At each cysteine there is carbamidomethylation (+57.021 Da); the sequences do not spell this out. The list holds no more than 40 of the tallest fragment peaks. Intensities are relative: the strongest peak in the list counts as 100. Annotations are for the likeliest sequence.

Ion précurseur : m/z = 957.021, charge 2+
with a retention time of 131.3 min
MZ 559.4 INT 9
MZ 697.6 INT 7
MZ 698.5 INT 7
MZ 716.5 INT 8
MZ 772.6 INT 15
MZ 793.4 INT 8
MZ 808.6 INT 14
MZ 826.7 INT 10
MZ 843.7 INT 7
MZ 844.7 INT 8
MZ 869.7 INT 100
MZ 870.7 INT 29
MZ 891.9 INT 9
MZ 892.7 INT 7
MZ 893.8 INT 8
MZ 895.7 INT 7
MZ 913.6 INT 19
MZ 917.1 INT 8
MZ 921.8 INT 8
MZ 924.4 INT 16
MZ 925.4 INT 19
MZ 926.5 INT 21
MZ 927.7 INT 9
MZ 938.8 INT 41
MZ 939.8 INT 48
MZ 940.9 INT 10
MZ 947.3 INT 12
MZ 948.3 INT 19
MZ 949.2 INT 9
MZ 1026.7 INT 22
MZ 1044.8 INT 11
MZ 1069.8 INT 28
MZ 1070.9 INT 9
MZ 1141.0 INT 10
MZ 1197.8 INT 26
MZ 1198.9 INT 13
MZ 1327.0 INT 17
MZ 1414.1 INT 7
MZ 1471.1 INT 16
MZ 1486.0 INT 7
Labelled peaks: y8 (772.6); y9 (869.7); y11 (1069.8); y12 (1141.0); y13 (1197.8); y14 (1327.0); y15 (1414.1); y16 (1471.1); b7 (716.5); b9 (844.7); b11 (1044.8); y7-H2O (697.6); y19-H2O(2+) (891.9); b9-H2O (826.7); b11-H2O (1026.7); y5 or a6 (559.4); b10-H2O or y10-NH3 (939.8); precursor-H2O(2+) (948.3); y9+i (870.7); y11+i (1070.9)
Putative peptide: LDTLGSEGALSPGGVASLLR
How sure: confident
PTMs: none
Molecular formula: C82H141N23O29
Theoretical neutral mass: 1912.0266 Da
Bonds covered: 8 of 19
Termini: one end was not made by the enzyme

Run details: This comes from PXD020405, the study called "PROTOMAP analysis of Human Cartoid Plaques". Sample from Homo sapiens. Conditions of this sample: material: carotid atherosclerotic plaque tissue; clinical group: carotid atherosclerosis; method: SDS-PAGE in-gel tryptic digest, label-free LC-MS/MS; fraction: gel band 3. Digestion enzyme: trypsin. Frag. method: CID. Expect fragment mass errors of up to 0.5 m/z.